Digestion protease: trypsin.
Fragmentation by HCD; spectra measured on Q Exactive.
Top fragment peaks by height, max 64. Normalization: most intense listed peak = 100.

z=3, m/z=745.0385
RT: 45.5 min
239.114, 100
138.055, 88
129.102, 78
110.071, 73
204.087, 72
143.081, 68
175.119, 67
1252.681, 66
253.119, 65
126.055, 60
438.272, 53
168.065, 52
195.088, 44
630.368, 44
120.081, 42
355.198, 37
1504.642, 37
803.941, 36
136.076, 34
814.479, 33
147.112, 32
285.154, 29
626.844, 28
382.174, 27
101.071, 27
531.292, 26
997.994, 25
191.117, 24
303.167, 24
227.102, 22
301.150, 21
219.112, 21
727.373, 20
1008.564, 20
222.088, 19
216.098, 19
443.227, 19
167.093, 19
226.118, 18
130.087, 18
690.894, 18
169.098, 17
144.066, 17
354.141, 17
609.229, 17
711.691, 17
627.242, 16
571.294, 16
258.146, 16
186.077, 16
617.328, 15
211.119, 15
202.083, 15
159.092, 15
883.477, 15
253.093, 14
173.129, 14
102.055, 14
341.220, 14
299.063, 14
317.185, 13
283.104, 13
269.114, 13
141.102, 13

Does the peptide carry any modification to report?
No, none to report.

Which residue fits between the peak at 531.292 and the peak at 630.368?
Here the gap is 99.076, a match for valine (V) with its residue mass of 99.068.

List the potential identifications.
THDDGTPEKPFGHALVAGIDR 99%

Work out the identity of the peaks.
Imm-E: 102.06
Imm-H: 110.07
Imm-F: 120.08
y1: 175.12
a2: 211.12
b2: 239.11
int. LVAG: 341.22
b3: 354.14
int. PEK: 355.20
y4-17: 443.23
y5: 531.29
b6-18: 609.23
y12^2: 626.84
b6: 627.24
y6: 630.37
y13^2: 690.89
y15^2: 803.94
y8: 814.48
y19^2: 997.99
y10: 1008.56
y12: 1252.68

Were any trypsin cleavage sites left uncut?
Zero missed sites.